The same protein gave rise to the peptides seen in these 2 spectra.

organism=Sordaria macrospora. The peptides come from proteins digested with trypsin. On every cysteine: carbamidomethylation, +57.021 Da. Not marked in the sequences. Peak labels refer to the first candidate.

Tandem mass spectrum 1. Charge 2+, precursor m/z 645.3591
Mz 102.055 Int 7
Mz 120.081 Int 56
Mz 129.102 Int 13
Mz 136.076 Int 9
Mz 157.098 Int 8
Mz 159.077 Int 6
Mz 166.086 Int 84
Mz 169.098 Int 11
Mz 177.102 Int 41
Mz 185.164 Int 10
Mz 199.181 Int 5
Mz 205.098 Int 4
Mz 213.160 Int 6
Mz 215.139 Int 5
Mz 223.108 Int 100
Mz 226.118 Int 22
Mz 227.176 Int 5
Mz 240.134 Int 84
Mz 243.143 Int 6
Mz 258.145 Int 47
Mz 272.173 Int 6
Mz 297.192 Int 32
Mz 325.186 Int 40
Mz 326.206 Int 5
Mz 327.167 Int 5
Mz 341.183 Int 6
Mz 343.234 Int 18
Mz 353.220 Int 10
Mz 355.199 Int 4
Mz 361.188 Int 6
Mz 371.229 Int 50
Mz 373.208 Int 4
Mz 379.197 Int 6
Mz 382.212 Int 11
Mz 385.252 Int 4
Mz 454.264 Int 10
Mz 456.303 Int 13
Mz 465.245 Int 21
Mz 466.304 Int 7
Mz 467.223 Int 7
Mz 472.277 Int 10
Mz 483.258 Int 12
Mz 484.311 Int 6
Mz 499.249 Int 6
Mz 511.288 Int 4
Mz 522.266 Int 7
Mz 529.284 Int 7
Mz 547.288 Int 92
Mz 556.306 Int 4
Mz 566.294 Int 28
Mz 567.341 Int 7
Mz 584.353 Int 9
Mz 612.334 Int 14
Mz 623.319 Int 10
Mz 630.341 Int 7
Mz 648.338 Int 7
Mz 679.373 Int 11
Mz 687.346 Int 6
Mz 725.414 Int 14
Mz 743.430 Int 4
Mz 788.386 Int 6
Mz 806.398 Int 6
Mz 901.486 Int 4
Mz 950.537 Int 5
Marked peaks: y1 = 166.086; y2 = 223.108; y4 = 379.197; y6 = 547.288; y7 = 648.338; y9 = 806.398; b2 = 159.077; b3 = 258.145; b4 = 371.229; b5 = 484.311; b8 = 743.430; y2-H2O = 205.098; y4-H2O = 361.188; y8-H2O = 687.346; y9-H2O = 788.386; y10-H2O = 901.486; b3-H2O = 240.134; b4-H2O = 353.220; b5-H2O = 466.304; b8-H2O = 725.414; b11-H2O = 950.537; a4 = 343.234; internal GV-CO = 129.102; internal GV = 157.098; internal PA = 169.098; internal VI-CO = 185.164; internal II-CO = 199.181; internal VI = 213.160; internal IT = 215.139; internal PAG = 226.118; internal II = 227.176; internal PAGV = 325.186; internal GTPA = 327.167; internal ITGT = 373.208; Imm-F = 120.081
Top candidate: GTVIITGTPAGVGF 99%

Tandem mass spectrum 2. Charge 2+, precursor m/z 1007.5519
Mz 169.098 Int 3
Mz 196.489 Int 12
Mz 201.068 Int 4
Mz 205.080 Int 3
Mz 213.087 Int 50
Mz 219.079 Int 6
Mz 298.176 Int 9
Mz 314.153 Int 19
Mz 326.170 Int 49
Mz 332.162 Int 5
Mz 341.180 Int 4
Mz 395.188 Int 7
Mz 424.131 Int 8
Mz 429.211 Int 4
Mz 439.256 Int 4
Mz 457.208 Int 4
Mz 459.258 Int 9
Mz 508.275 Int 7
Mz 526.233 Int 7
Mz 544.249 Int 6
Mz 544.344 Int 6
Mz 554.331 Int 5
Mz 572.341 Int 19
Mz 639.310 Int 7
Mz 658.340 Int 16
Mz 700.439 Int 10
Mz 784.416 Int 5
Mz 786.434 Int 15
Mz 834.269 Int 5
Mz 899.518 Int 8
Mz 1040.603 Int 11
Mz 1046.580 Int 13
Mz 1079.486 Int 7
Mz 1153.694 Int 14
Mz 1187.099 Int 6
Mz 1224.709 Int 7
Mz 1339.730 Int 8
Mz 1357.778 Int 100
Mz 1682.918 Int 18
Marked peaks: y2 = 205.080; y7 = 658.340; y8 = 786.434; y9 = 899.518; y10 = 1046.580; y13 = 1357.778; y16 = 1682.918; b2 = 219.079; b3 = 332.162; b4 = 429.211; b5 = 544.249; b2-H2O = 201.068; b3-H2O = 314.153; b5-H2O = 526.233; b6-H2O = 639.310; b12-NH3 = 1339.730; internal PA = 169.098; internal PD = 213.087; internal SIP = 298.176; internal IPD = 326.170; internal PATA = 341.180; internal IPDI = 439.256; internal PTLF = 459.258; internal PTLFL = 572.341; internal PTLFLK = 700.439
Top candidate: MSIPDIPTLFLKPATALAD 99%

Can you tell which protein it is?
Fumarylacetoacetase-like C-terminal domain-containing protein (SMACR_01852, A0A8S9A0D3).

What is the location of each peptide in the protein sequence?
MSIPDIPTLFLKPATALAD (94-112), GTVIITGTPAGVGF (245-258).

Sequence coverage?
They account for 33 of the protein's 291 residues (11%).